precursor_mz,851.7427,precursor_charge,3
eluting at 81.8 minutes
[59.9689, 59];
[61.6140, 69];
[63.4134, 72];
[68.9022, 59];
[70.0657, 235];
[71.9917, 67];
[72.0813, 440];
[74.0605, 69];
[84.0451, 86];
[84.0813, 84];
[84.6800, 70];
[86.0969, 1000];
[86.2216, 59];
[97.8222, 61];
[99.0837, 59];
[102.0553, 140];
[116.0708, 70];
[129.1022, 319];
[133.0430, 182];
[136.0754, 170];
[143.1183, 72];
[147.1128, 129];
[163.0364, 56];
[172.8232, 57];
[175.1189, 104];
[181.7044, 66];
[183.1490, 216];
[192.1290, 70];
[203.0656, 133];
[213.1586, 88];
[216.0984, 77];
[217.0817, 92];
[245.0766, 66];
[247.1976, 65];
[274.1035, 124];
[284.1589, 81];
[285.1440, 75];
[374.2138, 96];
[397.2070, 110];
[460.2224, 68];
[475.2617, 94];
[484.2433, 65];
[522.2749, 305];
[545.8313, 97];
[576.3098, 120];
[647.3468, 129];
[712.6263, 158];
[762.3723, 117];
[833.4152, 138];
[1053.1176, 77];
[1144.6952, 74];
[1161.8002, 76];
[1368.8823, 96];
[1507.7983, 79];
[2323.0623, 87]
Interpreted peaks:
y1	175.1189
y3	374.2138
y4	475.2617
y5	576.3098
y6	647.3468
y7	762.3723
y8	833.4152
y10++	522.2749
b4-H2O	484.2433
a1	116.0708
internal SEG	274.1035
internal PIAD	397.2070
imm. P	70.0657
imm. T	74.0605
imm. E-H2O	84.0451
imm. K-NH3	84.0813
imm. L/I	86.0969
imm. E	102.0553
imm. C(cam)	133.0430
imm. Y	136.0754
Best match: [Acetyl]-TEKTPTYTLSEGC[Carbamidomethyl]PIADATTAQR
Chance of being right: 0.85
Theoretical neutral mass: 2552.2064 Da; Precursor error: -0.1 ppm; Matched intensity: 50%; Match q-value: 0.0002; Observed mass: 2552.206 Da

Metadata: This one is from Cryptococcus neoformans VNI. Recorded for this sample: strain: clinical isolate 2807 (VNI); material: cytoplasmic protein extract of yeast cells; medium: minimal medium. The proteins had been digested by trypsin. Spectra were acquired on Q Exactive HF.